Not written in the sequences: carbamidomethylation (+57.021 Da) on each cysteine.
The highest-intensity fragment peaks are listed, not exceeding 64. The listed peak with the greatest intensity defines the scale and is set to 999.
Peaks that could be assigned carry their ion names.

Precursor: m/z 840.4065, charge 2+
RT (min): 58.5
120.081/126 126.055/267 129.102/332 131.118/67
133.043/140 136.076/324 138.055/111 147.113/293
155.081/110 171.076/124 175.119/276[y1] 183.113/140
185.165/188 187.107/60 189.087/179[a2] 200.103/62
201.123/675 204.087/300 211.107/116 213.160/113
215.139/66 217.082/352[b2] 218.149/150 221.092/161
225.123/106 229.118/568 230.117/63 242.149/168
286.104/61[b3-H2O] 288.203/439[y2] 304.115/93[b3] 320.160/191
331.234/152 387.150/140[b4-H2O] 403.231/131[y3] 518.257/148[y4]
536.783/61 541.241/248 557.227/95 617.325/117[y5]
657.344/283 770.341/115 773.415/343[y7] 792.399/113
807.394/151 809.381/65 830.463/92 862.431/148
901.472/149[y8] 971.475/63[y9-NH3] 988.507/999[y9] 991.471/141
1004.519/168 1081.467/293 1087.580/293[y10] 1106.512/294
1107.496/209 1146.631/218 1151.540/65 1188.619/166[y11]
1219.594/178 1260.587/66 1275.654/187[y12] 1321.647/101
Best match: SESTSTVSQGVVDDLR
How sure: 99%
Also possible: none in contention
Mods: none | Molecular formula: C67H114N20O30 | Calculated mass: 1678.8010 Da | Share of listed intensity explained: 33% | Cleavages seen: 13 of 15 | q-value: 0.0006 | Source protein: SUN domain protein (GL50803_0061270, A0A644F037) | Position in protein: 668-683 | Observed mass: 1678.798 Da | Termini: one end was not made by the enzyme

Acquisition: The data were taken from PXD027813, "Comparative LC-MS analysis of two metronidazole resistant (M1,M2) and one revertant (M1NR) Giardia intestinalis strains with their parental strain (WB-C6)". The sample analysed here came from Giardia lamblia ATCC 50803. Sample conditions: material: trophozoite cells; medium: TYI-S-33; strain: WB-C6; genotype: parental, metronidazole sensitive. Digest: trypsin. Spectra were recorded on Q Exactive Plus using HCD fragmentation.